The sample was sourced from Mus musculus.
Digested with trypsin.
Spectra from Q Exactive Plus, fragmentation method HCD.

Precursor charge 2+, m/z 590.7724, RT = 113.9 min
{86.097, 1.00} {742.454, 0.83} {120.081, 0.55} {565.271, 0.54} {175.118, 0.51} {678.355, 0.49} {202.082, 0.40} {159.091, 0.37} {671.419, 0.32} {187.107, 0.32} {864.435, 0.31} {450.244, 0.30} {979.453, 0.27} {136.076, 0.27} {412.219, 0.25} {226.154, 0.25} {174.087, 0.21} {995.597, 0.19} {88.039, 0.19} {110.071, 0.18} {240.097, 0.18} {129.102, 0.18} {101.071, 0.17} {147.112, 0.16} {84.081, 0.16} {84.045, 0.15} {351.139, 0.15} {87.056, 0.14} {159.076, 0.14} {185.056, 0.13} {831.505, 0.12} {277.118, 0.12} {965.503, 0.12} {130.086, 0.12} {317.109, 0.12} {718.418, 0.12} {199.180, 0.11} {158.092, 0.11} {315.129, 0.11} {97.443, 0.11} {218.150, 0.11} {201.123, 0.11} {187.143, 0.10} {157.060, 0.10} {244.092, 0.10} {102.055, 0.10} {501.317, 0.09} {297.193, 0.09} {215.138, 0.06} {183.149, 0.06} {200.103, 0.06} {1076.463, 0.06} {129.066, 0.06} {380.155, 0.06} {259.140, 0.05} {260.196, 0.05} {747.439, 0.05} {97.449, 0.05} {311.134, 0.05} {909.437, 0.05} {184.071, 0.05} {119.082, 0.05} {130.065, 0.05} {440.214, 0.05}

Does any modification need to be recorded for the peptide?
Negative.

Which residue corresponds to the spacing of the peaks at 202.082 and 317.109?
Difference 115.027, in line with aspartate (D) (residue mass 115.027).

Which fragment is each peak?
86.097: immonium L/I; 120.081: immonium F; 565.271: y4; 175.118: y1; 678.355: y5; 202.082: b2; 159.091: immonium W; 864.435: y6; 450.244: y3; 979.453: y7; 174.087: a2; 88.039: immonium D; 101.071: immonium Q; 84.045: immonium Q-NH3; 87.056: a1; 185.056: b2-NH3; 317.109: b3; 158.092: y1-NH3; 244.092: internal-DQ; 184.071: b2-H2O

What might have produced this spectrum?
NSDWIDQFR
P(correct): 99%
Alternative assignments: -

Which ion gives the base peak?
It is immonium L/I at m/z 86.097: the immonium ion of leucine or isoleucine.

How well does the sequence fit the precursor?
m/z calculated: 590.7727. Resulting error: -0.5 ppm.